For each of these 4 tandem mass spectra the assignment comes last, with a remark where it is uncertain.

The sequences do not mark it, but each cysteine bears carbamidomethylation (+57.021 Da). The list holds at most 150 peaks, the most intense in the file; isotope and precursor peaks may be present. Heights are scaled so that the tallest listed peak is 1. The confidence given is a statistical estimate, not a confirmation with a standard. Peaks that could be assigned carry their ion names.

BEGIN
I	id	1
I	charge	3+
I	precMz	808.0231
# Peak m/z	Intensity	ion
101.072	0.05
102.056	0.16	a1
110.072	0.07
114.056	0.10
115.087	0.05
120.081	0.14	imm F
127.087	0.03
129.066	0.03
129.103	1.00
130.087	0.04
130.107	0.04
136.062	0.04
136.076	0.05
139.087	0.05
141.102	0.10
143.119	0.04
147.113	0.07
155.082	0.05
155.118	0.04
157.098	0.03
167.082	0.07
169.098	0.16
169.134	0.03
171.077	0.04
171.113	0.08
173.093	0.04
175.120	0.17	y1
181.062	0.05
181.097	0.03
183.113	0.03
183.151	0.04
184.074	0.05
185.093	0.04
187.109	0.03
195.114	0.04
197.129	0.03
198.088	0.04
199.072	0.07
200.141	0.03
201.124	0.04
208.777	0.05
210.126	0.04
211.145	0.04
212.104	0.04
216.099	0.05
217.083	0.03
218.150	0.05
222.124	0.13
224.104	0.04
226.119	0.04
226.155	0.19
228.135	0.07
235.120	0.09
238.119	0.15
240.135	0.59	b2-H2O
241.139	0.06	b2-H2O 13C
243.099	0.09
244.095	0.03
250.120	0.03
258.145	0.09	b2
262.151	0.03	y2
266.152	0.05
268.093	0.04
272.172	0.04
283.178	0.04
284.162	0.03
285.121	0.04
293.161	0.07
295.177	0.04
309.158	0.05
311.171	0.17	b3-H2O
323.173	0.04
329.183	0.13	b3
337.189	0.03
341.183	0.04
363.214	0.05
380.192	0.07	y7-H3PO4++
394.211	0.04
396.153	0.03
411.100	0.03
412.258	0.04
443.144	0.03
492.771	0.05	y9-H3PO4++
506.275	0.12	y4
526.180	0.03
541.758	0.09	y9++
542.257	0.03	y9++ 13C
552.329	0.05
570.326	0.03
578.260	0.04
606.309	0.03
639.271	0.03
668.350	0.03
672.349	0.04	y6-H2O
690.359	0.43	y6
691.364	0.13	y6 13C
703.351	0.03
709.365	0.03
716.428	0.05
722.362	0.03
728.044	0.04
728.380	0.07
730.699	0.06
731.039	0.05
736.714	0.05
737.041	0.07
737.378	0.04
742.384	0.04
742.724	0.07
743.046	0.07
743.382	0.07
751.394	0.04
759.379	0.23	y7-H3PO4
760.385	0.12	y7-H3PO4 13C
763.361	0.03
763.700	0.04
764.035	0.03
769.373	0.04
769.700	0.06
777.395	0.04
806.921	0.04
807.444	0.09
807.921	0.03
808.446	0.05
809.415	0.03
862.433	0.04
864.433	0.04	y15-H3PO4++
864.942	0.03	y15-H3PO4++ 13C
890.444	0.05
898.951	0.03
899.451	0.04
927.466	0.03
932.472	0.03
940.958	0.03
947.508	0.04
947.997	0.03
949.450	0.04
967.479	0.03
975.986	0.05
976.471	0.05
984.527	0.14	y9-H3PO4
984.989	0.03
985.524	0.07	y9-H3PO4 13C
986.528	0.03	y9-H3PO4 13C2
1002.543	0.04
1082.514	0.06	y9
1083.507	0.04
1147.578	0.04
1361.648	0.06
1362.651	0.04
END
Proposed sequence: EKATS(+79.97)DEEIEKPKS(+79.97)PSPFSR, 0.65; else EKAT(+79.97)SDEEIEKPKS(+79.97)PSPFSR, 0.20
Localization is not certain.

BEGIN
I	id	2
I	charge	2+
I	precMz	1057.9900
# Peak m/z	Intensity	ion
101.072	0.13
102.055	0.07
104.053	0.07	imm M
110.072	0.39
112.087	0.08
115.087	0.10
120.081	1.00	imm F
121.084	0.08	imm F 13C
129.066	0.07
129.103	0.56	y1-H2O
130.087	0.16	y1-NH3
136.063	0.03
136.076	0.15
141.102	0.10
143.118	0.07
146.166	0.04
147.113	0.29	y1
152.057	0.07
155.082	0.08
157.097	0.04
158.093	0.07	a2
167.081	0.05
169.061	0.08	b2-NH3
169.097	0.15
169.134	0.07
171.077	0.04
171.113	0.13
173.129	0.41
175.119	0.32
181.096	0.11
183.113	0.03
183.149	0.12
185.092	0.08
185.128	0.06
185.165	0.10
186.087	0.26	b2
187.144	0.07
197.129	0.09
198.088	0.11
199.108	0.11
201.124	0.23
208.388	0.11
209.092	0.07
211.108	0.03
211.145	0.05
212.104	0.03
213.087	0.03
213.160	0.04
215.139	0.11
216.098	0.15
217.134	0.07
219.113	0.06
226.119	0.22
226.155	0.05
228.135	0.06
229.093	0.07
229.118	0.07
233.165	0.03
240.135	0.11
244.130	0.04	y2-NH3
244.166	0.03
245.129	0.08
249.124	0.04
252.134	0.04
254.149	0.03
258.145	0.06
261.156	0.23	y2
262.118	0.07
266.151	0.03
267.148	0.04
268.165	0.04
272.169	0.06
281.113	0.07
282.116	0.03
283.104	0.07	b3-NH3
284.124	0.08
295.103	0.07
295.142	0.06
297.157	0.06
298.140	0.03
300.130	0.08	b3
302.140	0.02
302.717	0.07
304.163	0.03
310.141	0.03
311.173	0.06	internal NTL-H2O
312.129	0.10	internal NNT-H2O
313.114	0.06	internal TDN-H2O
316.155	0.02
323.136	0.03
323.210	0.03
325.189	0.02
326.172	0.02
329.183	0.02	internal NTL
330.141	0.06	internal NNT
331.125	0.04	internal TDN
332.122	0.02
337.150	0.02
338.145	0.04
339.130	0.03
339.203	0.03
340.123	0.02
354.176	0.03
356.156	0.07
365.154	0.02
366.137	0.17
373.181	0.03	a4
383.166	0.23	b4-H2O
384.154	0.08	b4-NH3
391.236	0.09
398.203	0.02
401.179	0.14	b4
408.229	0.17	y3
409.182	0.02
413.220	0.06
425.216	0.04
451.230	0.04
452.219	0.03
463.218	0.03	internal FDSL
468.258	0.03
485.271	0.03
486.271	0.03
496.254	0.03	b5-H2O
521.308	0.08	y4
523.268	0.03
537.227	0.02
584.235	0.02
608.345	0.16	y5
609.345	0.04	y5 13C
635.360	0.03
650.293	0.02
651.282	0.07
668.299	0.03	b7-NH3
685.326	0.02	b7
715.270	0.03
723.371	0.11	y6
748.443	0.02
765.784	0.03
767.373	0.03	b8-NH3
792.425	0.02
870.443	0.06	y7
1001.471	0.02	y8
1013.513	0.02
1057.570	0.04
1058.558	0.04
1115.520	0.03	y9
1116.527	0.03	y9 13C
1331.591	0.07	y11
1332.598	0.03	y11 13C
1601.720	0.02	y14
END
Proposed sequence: ANNTLGNVTDNMFDSLFNK, 0.99

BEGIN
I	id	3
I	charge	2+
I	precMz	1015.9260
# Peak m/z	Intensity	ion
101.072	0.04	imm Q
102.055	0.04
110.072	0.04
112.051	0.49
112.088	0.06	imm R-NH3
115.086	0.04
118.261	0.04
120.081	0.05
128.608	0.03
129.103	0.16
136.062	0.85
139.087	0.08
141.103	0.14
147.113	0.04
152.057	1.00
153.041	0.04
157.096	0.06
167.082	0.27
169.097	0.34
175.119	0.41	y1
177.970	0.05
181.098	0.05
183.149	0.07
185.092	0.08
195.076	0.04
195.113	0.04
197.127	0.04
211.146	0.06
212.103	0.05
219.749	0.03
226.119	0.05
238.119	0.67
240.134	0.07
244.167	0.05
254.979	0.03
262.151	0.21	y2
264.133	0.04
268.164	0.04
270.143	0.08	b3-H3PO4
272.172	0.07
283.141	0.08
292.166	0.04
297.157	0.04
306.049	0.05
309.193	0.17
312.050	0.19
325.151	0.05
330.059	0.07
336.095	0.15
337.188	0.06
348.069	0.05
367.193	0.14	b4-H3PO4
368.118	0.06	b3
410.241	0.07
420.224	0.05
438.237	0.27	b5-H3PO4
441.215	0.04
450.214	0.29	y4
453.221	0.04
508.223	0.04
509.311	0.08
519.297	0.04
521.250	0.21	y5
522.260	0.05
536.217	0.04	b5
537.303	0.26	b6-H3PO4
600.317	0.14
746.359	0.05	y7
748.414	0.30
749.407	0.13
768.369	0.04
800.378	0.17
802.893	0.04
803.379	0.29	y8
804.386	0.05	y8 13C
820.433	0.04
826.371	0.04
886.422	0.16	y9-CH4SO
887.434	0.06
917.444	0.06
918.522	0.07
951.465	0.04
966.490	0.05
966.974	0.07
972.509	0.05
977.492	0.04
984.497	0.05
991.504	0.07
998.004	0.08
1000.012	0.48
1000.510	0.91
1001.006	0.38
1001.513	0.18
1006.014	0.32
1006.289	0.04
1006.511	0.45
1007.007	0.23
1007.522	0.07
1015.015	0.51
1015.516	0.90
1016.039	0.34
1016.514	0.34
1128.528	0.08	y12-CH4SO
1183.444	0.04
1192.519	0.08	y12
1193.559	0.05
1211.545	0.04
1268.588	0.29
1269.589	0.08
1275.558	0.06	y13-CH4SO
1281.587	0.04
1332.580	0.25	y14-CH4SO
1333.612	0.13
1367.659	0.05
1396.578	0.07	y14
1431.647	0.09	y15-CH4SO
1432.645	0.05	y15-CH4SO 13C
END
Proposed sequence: S(+79.97)ISPAVGM(+15.99)GGQM(+15.99)GPQAGMSR, 0.65; else SIS(+79.97)PAVGM(+15.99)GGQM(+15.99)GPQAGMSR, 0.30
Localization is not certain.

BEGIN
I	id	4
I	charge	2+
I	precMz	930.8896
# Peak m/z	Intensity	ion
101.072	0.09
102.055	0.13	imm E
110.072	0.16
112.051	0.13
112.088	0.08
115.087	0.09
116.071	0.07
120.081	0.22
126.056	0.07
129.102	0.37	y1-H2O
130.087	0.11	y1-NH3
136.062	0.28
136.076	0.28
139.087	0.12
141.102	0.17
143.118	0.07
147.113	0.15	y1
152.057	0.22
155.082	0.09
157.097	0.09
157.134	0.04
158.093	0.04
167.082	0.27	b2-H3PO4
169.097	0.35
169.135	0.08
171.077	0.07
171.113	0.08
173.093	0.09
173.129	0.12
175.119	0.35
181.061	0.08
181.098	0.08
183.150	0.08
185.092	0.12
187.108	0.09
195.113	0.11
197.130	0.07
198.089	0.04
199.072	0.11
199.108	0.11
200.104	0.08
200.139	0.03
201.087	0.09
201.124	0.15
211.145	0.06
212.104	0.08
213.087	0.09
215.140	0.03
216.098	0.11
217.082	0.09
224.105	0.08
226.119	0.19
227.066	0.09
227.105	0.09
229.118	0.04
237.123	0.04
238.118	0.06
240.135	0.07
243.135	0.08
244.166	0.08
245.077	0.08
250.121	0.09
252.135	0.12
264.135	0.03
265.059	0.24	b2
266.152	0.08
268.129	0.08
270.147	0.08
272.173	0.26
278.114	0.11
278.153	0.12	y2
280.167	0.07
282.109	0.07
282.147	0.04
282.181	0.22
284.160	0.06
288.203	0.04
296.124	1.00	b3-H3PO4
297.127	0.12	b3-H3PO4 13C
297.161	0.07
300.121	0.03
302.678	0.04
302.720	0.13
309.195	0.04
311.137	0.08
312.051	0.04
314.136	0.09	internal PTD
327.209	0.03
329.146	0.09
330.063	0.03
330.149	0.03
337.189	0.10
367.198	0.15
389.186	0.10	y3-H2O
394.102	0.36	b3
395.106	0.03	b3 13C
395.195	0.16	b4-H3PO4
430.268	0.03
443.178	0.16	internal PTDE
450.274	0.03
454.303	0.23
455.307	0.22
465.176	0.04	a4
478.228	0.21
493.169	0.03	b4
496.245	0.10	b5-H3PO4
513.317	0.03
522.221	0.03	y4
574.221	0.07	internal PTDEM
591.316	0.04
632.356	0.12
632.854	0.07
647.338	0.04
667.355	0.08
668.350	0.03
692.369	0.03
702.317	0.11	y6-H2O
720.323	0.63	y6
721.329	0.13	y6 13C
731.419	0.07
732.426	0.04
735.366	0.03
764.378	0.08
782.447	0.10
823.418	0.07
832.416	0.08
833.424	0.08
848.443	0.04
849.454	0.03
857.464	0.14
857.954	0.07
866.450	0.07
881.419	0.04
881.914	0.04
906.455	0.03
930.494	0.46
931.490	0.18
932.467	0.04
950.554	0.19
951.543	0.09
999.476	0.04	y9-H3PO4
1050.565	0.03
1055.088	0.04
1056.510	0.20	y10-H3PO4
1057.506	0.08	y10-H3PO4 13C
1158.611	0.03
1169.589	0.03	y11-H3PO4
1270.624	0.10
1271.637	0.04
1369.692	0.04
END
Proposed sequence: S(+79.97)PEVTLGS(+79.97)PLPTDEMK, 0.98

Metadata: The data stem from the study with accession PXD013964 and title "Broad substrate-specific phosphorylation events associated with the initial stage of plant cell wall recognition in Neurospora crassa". Sample source (organism): Neurospora crassa. Proteolysis: trypsin. The instrument used was Q Exactive.